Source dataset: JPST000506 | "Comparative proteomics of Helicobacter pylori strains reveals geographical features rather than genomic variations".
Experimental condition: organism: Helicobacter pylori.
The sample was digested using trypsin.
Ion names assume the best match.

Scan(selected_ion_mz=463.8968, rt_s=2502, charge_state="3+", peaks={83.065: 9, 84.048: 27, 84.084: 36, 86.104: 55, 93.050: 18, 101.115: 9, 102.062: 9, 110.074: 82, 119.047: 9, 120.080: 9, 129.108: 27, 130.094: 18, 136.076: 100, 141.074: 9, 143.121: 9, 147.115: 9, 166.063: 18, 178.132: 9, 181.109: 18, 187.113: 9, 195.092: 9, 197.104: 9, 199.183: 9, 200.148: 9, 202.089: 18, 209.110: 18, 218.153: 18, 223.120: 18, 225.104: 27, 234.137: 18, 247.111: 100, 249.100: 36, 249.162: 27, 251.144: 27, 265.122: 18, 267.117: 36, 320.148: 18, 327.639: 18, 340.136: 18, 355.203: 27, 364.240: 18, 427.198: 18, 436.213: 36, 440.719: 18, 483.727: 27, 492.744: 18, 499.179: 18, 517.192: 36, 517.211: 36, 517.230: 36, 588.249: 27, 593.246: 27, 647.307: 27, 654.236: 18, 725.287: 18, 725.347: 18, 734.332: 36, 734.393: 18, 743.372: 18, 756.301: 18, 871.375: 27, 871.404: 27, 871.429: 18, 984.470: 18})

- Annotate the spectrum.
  {"y1": 147.115, "y2": 218.153, "y3": 355.203, "y5": 647.307, "y6": 734.332, "y7": 871.404, "y7++": 436.213, "y8": 984.470, "y8++": 492.744, "b6": 743.372, "y7-H2O++": 427.198, "y8-H2O++": 483.727, "b6-H2O": 725.347, "a2": 265.122, "imm(H)": 110.074, "imm(Y)": 136.076}

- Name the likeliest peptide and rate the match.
  EYIIHSYEHAK, probability 99%